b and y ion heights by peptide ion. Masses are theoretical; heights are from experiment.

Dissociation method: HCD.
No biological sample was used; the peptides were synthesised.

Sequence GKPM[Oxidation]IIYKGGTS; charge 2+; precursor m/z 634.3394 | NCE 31
186.124 / 10 "b2"
207.098 / 1 "y2"
449.235 / 5 "y5"
493.255 / 2 "y9++"
541.781 / 100 "y10++"
543.296 / 2 "b5"
581.818 / 2 "b11++"
605.829 / 3 "y11++"
612.299 / 9 "y6"
656.380 / 3 "b6"
725.383 / 10 "y7"
819.443 / 2 "b7"
838.467 / 12 "y8"
985.502 / 4 "y9"
1082.555 / 9 "y10"

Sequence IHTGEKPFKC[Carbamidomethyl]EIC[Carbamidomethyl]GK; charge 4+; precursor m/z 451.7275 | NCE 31
147.113 / 10 "y1"
204.134 / 22 "y2"
251.150 / 62 "b2"
352.198 / 9 "b3"
364.165 / 45 "y3"
380.184 / 38 "y9+++"
382.208 / 3 "b7++"
383.665 / 8 "y6++"
409.219 / 4 "b4"
422.883 / 3 "y10+++"
443.220 / 7 "b11+++"
447.712 / 22 "y7++"
477.249 / 23 "y4"
484.904 / 7 "y12+++"
518.587 / 38 "y13+++"
521.246 / 28 "y8++"
534.259 / 3 "b13+++"
538.262 / 18 "b5"
553.266 / 11 "b14+++"
564.273 / 46 "y14+++"
569.773 / 100 "y9++"
606.292 / 17 "y5"
633.820 / 12 "y10++"
664.327 / 4 "b11++"
666.357 / 4 "b6"
698.342 / 3 "y11++"
726.852 / 15 "y12++"
766.322 / 38 "y6"
777.376 / 16 "y13++"
894.417 / 21 "y7"
1041.486 / 8 "y8"
1138.538 / 12 "y9"

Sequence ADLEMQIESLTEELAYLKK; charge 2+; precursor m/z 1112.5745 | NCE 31
147.113 / 9 "y1"
275.208 / 22 "y2"
300.155 / 43 "b3"
388.292 / 25 "y3"
429.198 / 89 "b4"
551.355 / 37 "y4"
560.238 / 49 "b5"
622.392 / 26 "y5"
688.297 / 54 "b6"
735.476 / 18 "y6"
801.381 / 31 "b7"
864.519 / 17 "y7"
898.479 / 14 "y15++"
930.424 / 20 "b8"
993.562 / 18 "y8"
1094.609 / 48 "y9"
1207.693 / 14 "y10"
1294.725 / 60 "y11"
1423.768 / 100 "y12"
1536.852 / 46 "y13"
1664.911 / 18 "y14"
1795.951 / 17 "y15"

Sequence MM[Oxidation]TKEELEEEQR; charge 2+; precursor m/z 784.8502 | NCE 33
175.119 / 19 "y1"
279.083 / 39 "b2"
303.178 / 25 "y2"
380.131 / 13 "b3"
432.220 / 9 "y3"
561.263 / 26 "y4"
595.288 / 21 "y9++"
645.812 / 34 "y10++"
690.305 / 31 "y5"
719.330 / 20 "y11++"
803.389 / 32 "y6"
932.432 / 53 "y7"
1061.475 / 100 "y8"
1189.570 / 29 "y9"
1290.617 / 50 "y10"

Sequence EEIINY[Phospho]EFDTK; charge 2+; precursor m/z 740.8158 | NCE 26
147.113 / 4 "y1"
248.160 / 13 "y2"
259.092 / 49 "b2"
363.187 / 6 "y3"
372.177 / 28 "b3"
485.261 / 3 "b4"
498.689 / 3 "y7++"
510.256 / 9 "y4"
555.231 / 28 "y8++"
611.773 / 13 "y9++"
639.298 / 10 "y5"
882.328 / 25 "y6"
996.371 / 100 "y7"
1109.455 / 60 "y8"
1222.539 / 16 "y9"
1233.471 / 1 "b9"

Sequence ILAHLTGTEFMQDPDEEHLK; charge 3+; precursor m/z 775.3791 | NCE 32
147.113 / 7 "y1"
227.175 / 6 "b2"
260.197 / 5 "y2"
397.256 / 18 "y3"
434.214 / 33 "y7++"
435.271 / 20 "b4"
468.761 / 6 "b9++"
491.727 / 1 "y8++"
526.298 / 10 "y4"
542.295 / 3 "b10++"
548.355 / 22 "b5"
555.757 / 2 "y9++"
621.277 / 3 "y10++"
649.403 / 11 "b6"
655.341 / 15 "y5"
706.425 / 5 "b7"
770.368 / 13 "y6"
807.472 / 8 "b8"
867.421 / 100 "y7"
936.515 / 49 "b9"
982.448 / 28 "y8"
1083.583 / 40 "b10"
1110.506 / 10 "y9"
1214.624 / 9 "b11"
1241.547 / 8 "y10"
1342.682 / 2 "b12"
1388.615 / 2 "y11"
1457.709 / 4 "b13"